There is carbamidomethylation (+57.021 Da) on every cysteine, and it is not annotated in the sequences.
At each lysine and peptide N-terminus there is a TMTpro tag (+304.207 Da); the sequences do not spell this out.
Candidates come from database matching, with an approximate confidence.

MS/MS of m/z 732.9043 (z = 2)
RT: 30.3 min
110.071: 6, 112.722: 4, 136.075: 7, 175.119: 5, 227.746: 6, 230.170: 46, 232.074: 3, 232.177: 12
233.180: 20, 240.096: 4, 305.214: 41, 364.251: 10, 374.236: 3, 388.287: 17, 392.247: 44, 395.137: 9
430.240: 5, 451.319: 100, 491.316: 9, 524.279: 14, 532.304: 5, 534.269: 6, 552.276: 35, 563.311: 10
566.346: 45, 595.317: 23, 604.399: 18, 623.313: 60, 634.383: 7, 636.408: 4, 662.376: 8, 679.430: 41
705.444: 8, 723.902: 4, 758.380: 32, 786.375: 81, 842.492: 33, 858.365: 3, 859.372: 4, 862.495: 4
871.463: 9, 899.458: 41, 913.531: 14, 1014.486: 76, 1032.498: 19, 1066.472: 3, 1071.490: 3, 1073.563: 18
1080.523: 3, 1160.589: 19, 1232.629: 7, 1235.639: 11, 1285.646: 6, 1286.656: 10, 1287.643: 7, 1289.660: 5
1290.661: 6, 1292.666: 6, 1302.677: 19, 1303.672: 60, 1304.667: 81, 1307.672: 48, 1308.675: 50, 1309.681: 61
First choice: SCAYLDK
Conf.: 0.99
Chemical formula: C52[13C]14H107N11[15N]4O19S
Calculated mass: 1463.7939 Da
Error: +0.1 ppm
Matched intensity: 54%
Bond coverage: 6 of 6
Protein match: RING-type E3 ubiquitin-protein ligase PPIL2 (PPIL2, Q13356)
Protein positions: 386-392
Protein's organism: Homo sapiens
Measured neutral mass: 1463.794 Da
Residues the ladder does not order: none
Peak labels: 451.319 y1; 786.375 b4; 1014.486 b6; 623.313 b3; 566.346 y2; 392.247 b1; 305.214 tag ion; 679.430 y3; 899.458 b5; 552.276 b2; 842.492 y4; 758.380 a4; 595.317 a3; 1073.563 y6; 913.531 y5; 524.279 a2; 364.251 a1; 871.463 a5; 395.137 internal-CAY; 136.075 immonium Y; 534.269 b2-H2O; 723.902 p-H2O²⁺; 232.074 internal-CA

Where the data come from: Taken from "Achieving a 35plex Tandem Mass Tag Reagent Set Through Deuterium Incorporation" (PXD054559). Sample origin: Homo sapiens. Recorded for this sample: material: cells. Proteins were subjected to digestion with trypsin. Ion dissociation was performed by HCD.